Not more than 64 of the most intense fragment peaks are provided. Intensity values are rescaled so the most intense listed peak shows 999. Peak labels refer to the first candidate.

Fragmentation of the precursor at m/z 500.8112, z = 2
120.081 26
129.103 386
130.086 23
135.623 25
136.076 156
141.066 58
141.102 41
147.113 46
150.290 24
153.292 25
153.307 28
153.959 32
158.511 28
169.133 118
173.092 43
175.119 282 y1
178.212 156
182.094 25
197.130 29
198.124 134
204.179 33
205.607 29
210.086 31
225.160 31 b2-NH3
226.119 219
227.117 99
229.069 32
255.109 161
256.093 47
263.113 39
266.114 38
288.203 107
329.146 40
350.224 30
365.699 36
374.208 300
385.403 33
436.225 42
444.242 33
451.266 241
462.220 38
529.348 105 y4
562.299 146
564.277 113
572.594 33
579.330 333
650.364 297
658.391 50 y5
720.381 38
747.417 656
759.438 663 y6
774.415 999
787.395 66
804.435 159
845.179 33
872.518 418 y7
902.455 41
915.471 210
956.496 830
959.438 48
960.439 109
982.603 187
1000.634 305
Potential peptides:
1. KLTEILQR | secure
Calculated monoisotopic mass: 999.6077 Da
Precursor error: +0.2 ppm
Backbone bonds with an ion: 5 of 7
Neutral mass: 999.608 Da
Residues whose order the peaks leave open: I5-Q7

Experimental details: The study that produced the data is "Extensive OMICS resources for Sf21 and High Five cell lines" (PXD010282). Organisms in this study: Spodoptera frugiperda and Trichoplusia ni. Sample conditions: strain: High Five; material: cells; extract: tryptic peptides, high pH reversed-phase prefractionated; method: MaxQuant Andromeda peak list, HCD FTMS. Proteins were cut into peptides with trypsin. Fragments with a clear isotope pattern were recalculated as singly charged ions.